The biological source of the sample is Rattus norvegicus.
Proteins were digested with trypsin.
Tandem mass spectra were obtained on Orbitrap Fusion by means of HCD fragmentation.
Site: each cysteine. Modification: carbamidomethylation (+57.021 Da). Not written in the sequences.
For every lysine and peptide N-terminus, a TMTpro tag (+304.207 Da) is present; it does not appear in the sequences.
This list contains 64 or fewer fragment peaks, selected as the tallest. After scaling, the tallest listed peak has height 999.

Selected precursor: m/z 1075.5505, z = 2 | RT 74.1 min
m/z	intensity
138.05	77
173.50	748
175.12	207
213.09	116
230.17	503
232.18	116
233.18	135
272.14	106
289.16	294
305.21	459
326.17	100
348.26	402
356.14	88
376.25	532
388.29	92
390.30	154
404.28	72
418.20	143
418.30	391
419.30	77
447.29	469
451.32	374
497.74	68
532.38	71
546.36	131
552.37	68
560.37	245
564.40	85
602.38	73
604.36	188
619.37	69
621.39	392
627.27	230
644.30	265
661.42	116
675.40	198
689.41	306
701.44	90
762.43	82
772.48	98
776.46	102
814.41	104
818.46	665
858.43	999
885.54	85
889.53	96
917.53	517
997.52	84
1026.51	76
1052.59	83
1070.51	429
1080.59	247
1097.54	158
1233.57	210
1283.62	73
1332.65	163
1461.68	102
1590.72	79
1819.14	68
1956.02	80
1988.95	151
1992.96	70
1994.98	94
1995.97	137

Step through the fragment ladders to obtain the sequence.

The neutral mass is 2149.086 Da for the 2+ precursor at m/z 1075.5505.

Here is the y series, read from the C-terminus and starting from water plus a proton (19.018):
y1 175.12: +156.10 = R
y2 289.16: +114.04 = N
y3 418.20: +129.04 = E
y5 644.30: +226.10 = possibly E + P (order not shown)
y7 858.43: +214.13 = possibly L/I + T (order not shown)
y9 1070.51: +212.08 = possibly D + P (order not shown)
y10 1233.57: +163.06 = Y
y11 1332.65: +99.08 = V
y12 1461.68: +129.03 = E
y13 1590.72: +129.04 = E
The gap from the last y ion to the whole peptide (MH+) is 559.37, which corresponds to possibly R + V, after taking off the terminal +304.21 (order not shown)

b series, read from the N-terminus, starting from a proton (1.007):
b1 376.25: +375.24 = A with the terminal +304.21
b2 447.29: +71.04 = A
b3 560.37: +113.08 = L/I
b4 689.41: +129.04 = E
b5 818.46: +129.05 = E
b6 917.53: +99.07 = V
b7 1080.59: +163.06 = Y

Combined: AALEEVY(212.08 Da)(214.13 Da)(226.10 Da)ENR. These steps give only the mass of each gap. L is written for L/I.

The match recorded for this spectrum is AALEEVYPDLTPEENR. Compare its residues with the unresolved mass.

PD weighs 212.080, for the gap of 212.08.
LT weighs 214.132, for the gap of 214.13.
PE weighs 226.095, for the gap of 226.10.
Its calculated mass is 2149.086 Da, and the precursor gives 2149.086.

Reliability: very high
What each peak is: 175.12 is y1, 213.09 is PD internal, 272.14 is y2-NH3, 289.16 is y2, 305.21 is whole tag, 326.17 is PDL internal, 348.26 is a1, 356.14 is PEE internal, 376.25 is b1, 418.20 is y3, 419.30 is a2, 447.29 is b2, 532.38 is a3, 560.37 is b3, 627.27 is y5-NH3, 644.30 is y5, 661.42 is a4, 689.41 is b4, 818.46 is b5, 858.43 is y7, 889.53 is a6, 917.53 is b6, 1052.59 is a7, 1070.51 is y9, 1080.59 is b7, 1233.57 is y10, 1332.65 is y11, 1461.68 is y12, 1590.72 is y13